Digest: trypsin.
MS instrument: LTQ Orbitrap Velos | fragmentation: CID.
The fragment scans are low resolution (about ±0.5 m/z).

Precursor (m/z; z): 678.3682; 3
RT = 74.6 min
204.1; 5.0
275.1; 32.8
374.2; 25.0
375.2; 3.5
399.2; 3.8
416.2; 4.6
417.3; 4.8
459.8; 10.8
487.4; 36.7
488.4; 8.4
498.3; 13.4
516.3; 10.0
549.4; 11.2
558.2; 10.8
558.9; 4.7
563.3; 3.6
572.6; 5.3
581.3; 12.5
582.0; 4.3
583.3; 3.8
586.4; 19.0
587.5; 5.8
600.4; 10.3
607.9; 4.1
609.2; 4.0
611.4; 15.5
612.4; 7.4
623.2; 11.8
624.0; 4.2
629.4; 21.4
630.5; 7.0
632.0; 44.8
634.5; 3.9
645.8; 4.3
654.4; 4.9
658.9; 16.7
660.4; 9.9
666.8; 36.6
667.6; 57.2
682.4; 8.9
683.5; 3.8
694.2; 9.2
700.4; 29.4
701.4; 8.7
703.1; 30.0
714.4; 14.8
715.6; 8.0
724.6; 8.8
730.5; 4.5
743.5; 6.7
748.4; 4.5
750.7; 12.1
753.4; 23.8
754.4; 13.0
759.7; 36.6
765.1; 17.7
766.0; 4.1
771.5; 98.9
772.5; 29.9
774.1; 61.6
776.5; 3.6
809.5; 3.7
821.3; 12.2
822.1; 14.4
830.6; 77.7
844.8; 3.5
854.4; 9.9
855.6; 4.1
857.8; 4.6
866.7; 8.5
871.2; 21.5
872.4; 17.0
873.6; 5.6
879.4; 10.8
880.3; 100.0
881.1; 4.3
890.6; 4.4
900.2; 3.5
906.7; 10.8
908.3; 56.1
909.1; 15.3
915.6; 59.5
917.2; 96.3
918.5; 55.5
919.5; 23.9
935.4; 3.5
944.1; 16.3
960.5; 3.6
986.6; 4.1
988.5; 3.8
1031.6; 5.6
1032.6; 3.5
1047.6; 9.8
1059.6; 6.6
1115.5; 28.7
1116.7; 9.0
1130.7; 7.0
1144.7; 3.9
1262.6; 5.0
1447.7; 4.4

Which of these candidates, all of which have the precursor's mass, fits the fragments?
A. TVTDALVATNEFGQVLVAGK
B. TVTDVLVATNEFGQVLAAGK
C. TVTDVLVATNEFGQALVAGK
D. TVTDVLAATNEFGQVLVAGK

D (TVTDVLAATNEFGQVLVAGK).

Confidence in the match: confident
Fragment annotation:
204.1	y2
275.1	y3
374.2	y4
487.4	y5
586.4	y6
714.4	y7
771.5	y8
918.5	y9
459.8	y9^2
1047.6	y10
581.3	y11^2
667.6	y13^2
703.1	y14^2
759.7	y15^2
866.7	y17^2
917.2	y18^2
417.3	b4
516.3	b5
629.4	b6
700.4	b7
986.6	b10
1115.5	b11
558.2	b11^2
660.4	b13^2
1447.7	b14
724.6	b14^2
774.1	b15^2
830.6	b16^2
880.3	b17^2
915.6	b18^2
944.1	b19^2
399.2	b4-H2O
498.3	b5-H2O
611.4	b6-H2O
682.4	b7-H2O
854.4	b9-H2O
549.4	b11-H2O^2
765.1	b15-H2O^2
871.2	b17-H2O^2
906.7	b18-H2O^2
632.0	y12^2 or b12^2
658.9	y13-NH3^2 or y13-H2O^2
753.4	b8-H2O or y8-H2O
375.2	y4 13C
488.4	y5 13C
587.5	y6 13C
612.4	b6-H2O 13C
630.5	b6 13C
683.5	b7-H2O 13C
701.4	b7 13C
715.6	y7 13C
772.5	y8 13C
855.6	b9-H2O 13C
919.5	y9 13C
1116.7	b11 13C